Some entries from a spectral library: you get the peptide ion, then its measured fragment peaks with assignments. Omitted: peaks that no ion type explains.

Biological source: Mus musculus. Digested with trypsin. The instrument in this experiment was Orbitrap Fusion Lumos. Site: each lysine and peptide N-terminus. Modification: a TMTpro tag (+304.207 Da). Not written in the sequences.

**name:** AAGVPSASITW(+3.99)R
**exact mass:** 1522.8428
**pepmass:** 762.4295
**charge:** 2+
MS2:
175.118=663 "y1"
238.118=132 "PSA-H2O internal"
256.127=66 "PSA internal"
305.213=568 "intact tag"
343.160=207 "PSAS internal"
348.166=120 "y2-NH3"
348.255=279 "a1"
365.193=95 "y2"
376.251=471 "b1"
447.288=184 "b2"
449.213=207 "y3-NH3"
466.240=71 "y3"
504.309=660 "b3"
575.382=367 "a4"
579.324=63 "y4"
603.377=1000 "b4"
666.355=74 "y5"
737.395=72 "y6"
787.462=70 "b6"
824.423=61 "y7"
903.465=106 "y8-H2O"
904.451=281 "y8-NH3"
921.477=918 "y8"
927.518=95 "b8-H2O"
945.531=166 "b8"
1020.547=85 "y9"
1077.563=225 "y10"
1148.602=389 "y11"
How sure: probable

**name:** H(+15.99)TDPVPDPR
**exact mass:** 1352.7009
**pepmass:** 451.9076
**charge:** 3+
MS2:
110.071=133 "Imm-H"
169.133=146 "PV-CO internal"
175.118=260 "y1"
197.128=44 "PV internal"
213.086=68 "DP internal"
229.637=83 "b1(2+)"
254.161=45 "y2-H2O"
255.144=99 "y2-NH3"
271.156=30 "b2-H2O(2+)"
272.171=1000 "y2"
305.214=132 "intact tag"
328.669=126 "b3-H2O(2+)"
386.202=70 "b4(2+)"
484.251=37 "y4"
674.342=458 "b3"
680.367=30 "y6"
How sure: probable

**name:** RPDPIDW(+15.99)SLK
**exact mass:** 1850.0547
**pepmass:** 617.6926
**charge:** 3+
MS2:
271.176=46 "b2-NH3(2+)"
305.214=159 "intact tag"
451.320=388 "y1"
564.404=108 "y2"
651.436=77 "y3"
656.368=107 "b3-NH3"
673.395=1000 "b3"
835.499=116 "y4-H2O"
853.509=65 "y4"
998.558=275 "b6"
1178.670=108 "y7"
How sure: probable

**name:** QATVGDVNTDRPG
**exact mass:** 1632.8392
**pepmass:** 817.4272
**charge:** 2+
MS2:
173.091=257 "y2"
216.098=36 "NT internal"
254.161=37 "RP internal"
305.214=137 "intact tag"
311.182=36 "y3-H2O"
312.166=132 "y3-NH3"
329.193=932 "y3"
405.278=88 "a1"
433.273=431 "b1"
444.220=45 "y4"
476.314=46 "a2"
504.310=174 "b2"
545.265=33 "y5"
587.347=39 "b3-H2O"
605.358=246 "b3"
642.280=45 "y6-NH3"
659.311=85 "y6"
676.434=38 "a4"
704.425=131 "b4"
758.378=1000 "y7"
761.449=38 "b5"
808.424=39 "precursor-H2O(2+)"
873.403=65 "y8"
876.474=358 "b6"
930.426=144 "y9"
975.544=88 "b7"
1029.496=140 "y10"
1089.590=33 "b8"
1130.543=174 "y11"
1201.578=334 "y12"
1305.660=67 "b10"
1433.762=60 "a11"
1461.764=109 "b11"
How sure: secure